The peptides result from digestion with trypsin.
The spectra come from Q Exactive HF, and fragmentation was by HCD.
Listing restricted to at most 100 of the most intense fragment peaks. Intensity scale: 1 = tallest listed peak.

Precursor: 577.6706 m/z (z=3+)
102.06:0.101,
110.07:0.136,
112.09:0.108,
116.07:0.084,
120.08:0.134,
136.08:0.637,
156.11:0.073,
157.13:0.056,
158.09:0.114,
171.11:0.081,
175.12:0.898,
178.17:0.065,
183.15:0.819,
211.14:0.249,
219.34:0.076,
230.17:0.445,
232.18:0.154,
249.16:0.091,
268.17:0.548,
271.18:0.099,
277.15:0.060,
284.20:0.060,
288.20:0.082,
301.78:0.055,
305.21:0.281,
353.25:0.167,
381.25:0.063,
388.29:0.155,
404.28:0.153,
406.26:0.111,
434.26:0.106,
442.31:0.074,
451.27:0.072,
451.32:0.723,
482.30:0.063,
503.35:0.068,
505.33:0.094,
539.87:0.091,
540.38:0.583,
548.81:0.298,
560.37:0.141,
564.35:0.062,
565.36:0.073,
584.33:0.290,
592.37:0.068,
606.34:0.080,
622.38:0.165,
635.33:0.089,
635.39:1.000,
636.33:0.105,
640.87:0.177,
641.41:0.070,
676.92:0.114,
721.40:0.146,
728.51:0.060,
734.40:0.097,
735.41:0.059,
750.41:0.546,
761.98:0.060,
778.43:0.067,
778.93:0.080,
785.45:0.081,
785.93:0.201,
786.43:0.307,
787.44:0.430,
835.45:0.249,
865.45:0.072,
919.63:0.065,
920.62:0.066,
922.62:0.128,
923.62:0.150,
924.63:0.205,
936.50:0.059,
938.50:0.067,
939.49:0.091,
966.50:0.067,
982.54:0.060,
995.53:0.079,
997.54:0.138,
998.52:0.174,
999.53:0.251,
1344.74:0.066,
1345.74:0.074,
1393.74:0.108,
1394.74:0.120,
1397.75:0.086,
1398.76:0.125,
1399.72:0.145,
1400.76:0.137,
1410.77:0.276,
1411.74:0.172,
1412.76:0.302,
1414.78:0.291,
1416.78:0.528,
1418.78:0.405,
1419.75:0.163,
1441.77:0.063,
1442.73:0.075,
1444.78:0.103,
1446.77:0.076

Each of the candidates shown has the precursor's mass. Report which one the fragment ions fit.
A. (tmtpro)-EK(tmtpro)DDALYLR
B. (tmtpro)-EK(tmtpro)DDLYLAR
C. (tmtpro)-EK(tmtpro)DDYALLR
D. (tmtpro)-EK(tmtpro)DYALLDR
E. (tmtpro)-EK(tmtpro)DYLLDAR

A.

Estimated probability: 0.99
Ion assignments: {"635.39": "y5", "175.12": "y1", "136.08": "immonium Y", "750.41": "y6", "548.81": "b4 2+", "584.33": "b5 2+", "305.21": "tag ion", "640.87": "b6 2+", "158.09": "y1-NH3", "406.26": "a1", "112.09": "immonium R-NH3", "434.26": "b1", "102.06": "immonium E", "271.18": "y2-NH3", "734.40": "internal K(tmtpro)DDA", "288.20": "y2", "451.27": "y3", "564.35": "y4"}